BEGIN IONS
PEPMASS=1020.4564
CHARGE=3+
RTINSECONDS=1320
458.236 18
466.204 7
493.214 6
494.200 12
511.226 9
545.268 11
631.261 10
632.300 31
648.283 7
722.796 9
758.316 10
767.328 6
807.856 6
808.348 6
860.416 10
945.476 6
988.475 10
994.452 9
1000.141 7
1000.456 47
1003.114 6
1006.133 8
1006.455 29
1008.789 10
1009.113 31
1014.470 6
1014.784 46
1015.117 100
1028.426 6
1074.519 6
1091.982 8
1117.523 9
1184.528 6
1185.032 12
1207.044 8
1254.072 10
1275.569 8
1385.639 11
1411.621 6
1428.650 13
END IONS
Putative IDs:
* QSGTHHTESSSHGQAVSSHEQAR[Deamidated]SSPGER - 40%
Observed mass: 3058.347 Da
Fragment ions: y(4)+ 458.24, internal HEQA 466.20, b(5)-H2O+ 493.21, b(5)-NH3+ 494.20, b(5)+ 511.23, y(5)+ 545.27, b(6)-NH3+ 631.26, y(6)+ 632.30, b(6)+ 648.28, b(14)-NH3++ 722.80, b(15)-NH3++ 758.32, b(16)-NH3++ 807.86, y(8)+ 860.42, y(9)+ 988.48, parent-NH3+++ 1014.78, parent-NH3+++ 13C 1015.12, y(10)+ 1117.52, y(13)-NH3+ 1411.62, y(13)+ 1428.65

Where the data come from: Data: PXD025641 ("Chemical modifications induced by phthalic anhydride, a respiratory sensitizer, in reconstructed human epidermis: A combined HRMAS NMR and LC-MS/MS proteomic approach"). Material from Homo sapiens was analysed. Sample conditions: material: reconstructed human epidermis; treatment: phthalic anhydride (13C). Digestion of the proteins employed trypsin. Note that the instrument was Q Exactive HF.